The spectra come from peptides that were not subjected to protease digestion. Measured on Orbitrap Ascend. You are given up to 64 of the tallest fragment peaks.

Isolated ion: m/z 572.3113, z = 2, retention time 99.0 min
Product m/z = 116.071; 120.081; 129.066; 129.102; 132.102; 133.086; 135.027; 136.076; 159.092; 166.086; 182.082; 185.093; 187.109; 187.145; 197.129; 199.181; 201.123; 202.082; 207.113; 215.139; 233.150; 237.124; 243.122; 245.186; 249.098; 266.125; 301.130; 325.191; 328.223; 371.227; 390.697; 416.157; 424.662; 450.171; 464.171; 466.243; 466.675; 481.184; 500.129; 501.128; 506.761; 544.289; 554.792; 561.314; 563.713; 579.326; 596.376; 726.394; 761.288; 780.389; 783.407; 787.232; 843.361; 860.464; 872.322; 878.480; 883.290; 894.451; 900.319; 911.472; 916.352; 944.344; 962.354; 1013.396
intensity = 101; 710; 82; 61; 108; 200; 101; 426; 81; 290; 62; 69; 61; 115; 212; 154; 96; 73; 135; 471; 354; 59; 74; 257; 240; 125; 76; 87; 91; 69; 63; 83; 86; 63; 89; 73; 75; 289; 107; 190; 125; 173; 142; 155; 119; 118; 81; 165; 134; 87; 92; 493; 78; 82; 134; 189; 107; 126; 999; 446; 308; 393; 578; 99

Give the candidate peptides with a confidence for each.
QHISLFGQTL
Estimated confidence: almost certain

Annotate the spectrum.
120.081 imm(F)
215.139 y2-H2O
911.472 b8
233.150 y2
249.098 b2-NH3
726.394 b6
561.314 b5-H2O
894.451 b8-NH3
266.125 b2
506.761 b9^2
579.326 b5
132.102 y1
466.243 b4

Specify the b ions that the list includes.
b2, b4, b5, b6, b8 and b9.

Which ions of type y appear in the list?
y1 and y2.

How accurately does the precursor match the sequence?
The theoretical value, m/z 572.3115, yields a relative error of -0.3 ppm.